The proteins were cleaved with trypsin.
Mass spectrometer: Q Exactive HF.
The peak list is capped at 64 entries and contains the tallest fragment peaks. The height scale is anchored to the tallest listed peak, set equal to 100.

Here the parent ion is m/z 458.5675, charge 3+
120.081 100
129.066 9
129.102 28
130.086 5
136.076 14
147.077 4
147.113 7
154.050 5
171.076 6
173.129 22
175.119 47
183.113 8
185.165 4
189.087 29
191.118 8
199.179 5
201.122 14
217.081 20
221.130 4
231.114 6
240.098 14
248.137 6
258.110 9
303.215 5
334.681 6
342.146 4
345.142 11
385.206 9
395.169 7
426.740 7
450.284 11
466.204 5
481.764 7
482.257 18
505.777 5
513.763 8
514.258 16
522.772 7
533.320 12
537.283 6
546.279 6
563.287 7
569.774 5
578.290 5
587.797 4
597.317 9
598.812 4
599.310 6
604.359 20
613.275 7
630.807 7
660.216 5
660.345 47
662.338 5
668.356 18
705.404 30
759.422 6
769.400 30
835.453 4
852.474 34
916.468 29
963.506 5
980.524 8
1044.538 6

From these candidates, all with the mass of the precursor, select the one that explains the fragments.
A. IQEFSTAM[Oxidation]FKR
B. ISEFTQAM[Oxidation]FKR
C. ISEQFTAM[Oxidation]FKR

Answer: C, ISEQFTAM[Oxidation]FKR. Matched b and y ions stand at 9 for A, 11 for B and 13 for C.

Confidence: 0.99
Peak labels:
| m/z | ion |
|---|---|
| 120.08 | Imm-F |
| 173.13 | a2 |
| 175.12 | y1 |
| 183.11 | b2-H2O |
| 189.09 | int(SE-CO) |
| 201.12 | b2 |
| 217.08 | int(SE) |
| 240.10 | int(EQ-H2O) |
| 258.11 | int(EQ) |
| 303.22 | y2 |
| 334.68 | y5^2 |
| 345.14 | int(SEQ) |
| 385.21 | y6^2 |
| 450.28 | y3 |
| 513.76 | y8-H2O^2 |
| 514.26 | y8-NH3^2 |
| 522.77 | y8^2 |
| 533.32 | y4-CH4SO |
| 578.29 | y9-H2O^2 |
| 597.32 | y4 |
| 604.36 | y5-CH4SO |
| 630.81 | y10^2 |
| 668.36 | y5 |
| 705.40 | y6-CH4SO |
| 769.40 | y6 |
| 852.47 | y7-CH4SO |
| 916.47 | y7 |
| 1044.54 | y8 |